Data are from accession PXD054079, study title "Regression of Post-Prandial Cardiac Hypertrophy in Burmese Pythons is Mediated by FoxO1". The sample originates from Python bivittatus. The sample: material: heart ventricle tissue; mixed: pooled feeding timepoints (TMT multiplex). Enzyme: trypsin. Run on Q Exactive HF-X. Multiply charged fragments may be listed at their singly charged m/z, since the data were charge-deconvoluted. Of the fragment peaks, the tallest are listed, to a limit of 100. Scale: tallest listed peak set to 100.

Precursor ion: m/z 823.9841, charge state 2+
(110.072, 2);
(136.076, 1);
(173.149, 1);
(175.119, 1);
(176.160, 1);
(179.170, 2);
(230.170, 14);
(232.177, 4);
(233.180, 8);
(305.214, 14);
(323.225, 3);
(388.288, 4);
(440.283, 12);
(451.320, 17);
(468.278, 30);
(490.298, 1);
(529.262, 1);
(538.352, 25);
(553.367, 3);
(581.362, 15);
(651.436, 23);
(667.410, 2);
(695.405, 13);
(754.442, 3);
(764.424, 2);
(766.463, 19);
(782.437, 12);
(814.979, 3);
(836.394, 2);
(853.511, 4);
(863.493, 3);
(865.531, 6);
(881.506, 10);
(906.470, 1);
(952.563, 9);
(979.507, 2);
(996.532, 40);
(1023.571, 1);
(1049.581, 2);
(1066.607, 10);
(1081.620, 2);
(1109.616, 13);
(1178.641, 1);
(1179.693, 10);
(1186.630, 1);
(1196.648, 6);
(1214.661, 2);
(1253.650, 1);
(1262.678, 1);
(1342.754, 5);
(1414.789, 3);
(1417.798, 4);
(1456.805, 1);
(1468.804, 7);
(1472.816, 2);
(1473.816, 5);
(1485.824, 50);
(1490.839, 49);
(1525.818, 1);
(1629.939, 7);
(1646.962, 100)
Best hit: (tmtpro)-YLNSVDISK(tmtpro) (confident, 99%)
PTMs: a TMTpro tag on the N-terminus and a TMTpro tag on K9
Chemical formula: C62[13C]14H125N13[15N]4O22
Monoisotopic mass: 1645.9536 Da
Precursor mass error: +0.0 ppm
Matched intensity: 69%
Bond coverage: 8 of 8
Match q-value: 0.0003
Protein's organism: Python bivittatus
Measured neutral mass: 1645.954 Da
Assigned peaks:
136.076  imm. Y
305.214  cleaved tag
440.283  a1
451.320  y1
468.278  b1
538.352  y2
553.367  a2
581.362  b2
651.436  y3
667.410  a3
695.405  b3
754.442  a4
764.424  b4-H2O
766.463  y4
782.437  b4
814.979  p-H2O++
853.511  a5
863.493  b5-H2O
865.531  y5
881.506  b5
952.563  y6
979.507  b6-NH3
996.532  b6
1049.581  y7-NH3
1066.607  y7
1081.620  a7
1109.616  b7
1178.641  b8-H2O
1179.693  y8
1196.648  b8
1646.962  p